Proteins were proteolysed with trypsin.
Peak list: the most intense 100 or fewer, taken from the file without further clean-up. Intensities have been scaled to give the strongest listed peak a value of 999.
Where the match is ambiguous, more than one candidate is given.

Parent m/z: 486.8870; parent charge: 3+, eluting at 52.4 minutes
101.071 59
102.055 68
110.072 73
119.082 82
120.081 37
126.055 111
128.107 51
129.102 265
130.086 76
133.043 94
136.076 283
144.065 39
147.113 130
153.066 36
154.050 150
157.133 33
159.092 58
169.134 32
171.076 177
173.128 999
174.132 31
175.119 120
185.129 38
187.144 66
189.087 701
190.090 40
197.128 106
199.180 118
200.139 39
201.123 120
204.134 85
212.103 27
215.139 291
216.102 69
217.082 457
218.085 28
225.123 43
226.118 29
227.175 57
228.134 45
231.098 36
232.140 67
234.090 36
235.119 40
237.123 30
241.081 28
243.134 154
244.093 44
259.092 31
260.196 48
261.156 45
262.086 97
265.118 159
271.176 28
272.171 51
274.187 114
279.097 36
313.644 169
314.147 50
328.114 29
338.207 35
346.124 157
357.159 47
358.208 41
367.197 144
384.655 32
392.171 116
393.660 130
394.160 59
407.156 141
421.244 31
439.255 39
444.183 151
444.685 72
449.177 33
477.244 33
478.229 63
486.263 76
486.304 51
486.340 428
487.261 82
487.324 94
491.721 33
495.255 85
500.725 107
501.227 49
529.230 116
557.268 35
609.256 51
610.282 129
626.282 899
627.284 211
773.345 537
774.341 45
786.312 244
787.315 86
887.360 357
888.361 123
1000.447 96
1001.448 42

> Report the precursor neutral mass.
First m/z − 1.00728, then × 3: 1457.639 Da.

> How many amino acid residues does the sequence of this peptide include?
The peptide is 12 residues long.

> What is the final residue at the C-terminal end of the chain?
Arginine [R].

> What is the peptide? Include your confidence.
  SEELLTC(cam)PHC(cam)GR (confidence 0.99)

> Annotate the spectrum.
102.06 -> imm E, 110.07 -> imm H, 133.04 -> imm C(cam), 175.12 -> y1, 187.14 -> int LT-CO, 189.09 -> a2, 190.09 -> a2 13C, 197.13 -> int LT-H2O, 199.18 -> int LL-CO, 215.14 -> int LT, 217.08 -> b2, 218.09 -> b2 13C, 225.12 -> int EL-H2O, 227.18 -> int LL, 231.10 -> int EE-CO, 232.14 -> y2, 234.09 -> int TC(cam)-CO, 235.12 -> int PH, 241.08 -> int EE-H2O, 243.13 -> int EL, 259.09 -> int EE, 262.09 -> int TC(cam), 265.12 -> y4++, 313.64 -> y5++, 314.15 -> y5++ 13C, 328.11 -> b3-H2O, 346.12 -> b3, 392.17 -> y3, 393.66 -> y6++, 394.16 -> y6++ 13C, 444.18 -> y7++, 444.69 -> y7++ 13C, 491.72 -> y8-H2O++, 500.73 -> y8++, 501.23 -> y8++ 13C, 529.23 -> y4, 557.27 -> y9++, 609.26 -> y5-NH3, 626.28 -> y5, 627.28 -> y5 13C, 786.31 -> y6, 787.32 -> y6 13C, 887.36 -> y7, 888.36 -> y7 13C, 1000.45 -> y8, 1001.45 -> y8 13C

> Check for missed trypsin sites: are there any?
It has none.